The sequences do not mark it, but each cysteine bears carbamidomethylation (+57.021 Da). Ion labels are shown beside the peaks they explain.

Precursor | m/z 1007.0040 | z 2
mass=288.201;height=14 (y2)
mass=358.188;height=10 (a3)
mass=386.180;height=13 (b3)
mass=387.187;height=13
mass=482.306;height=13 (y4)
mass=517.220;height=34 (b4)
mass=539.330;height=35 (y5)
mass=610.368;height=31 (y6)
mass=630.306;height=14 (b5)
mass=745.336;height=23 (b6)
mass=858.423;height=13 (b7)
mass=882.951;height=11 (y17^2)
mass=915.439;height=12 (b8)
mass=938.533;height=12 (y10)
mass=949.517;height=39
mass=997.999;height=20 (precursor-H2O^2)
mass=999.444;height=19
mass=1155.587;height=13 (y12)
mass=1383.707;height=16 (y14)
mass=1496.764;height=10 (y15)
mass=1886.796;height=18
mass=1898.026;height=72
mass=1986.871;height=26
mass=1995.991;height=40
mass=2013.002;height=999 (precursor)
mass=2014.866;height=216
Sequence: FTHMLDLGCGTGLAGPPLR - 0.99
Modified residues: only the fixed ones; Elemental formula: C88H141N25O25S2; Precursor mass error: -1.9 ppm; Protein: SAM-dependent methyltransferase (CCNA_02530, A0A0H3CA07); Protein's organism: Caulobacter vibrioides; Neutral mass: 2011.993 Da

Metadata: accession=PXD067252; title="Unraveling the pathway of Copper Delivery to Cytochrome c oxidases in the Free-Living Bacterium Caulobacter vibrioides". Sampled organism(s): Caulobacter vibrioides NA1000. Sample details: strain: NA1000; material: whole cells. Protease used: trypsin. Instrument for these spectra: timsTOF Pro.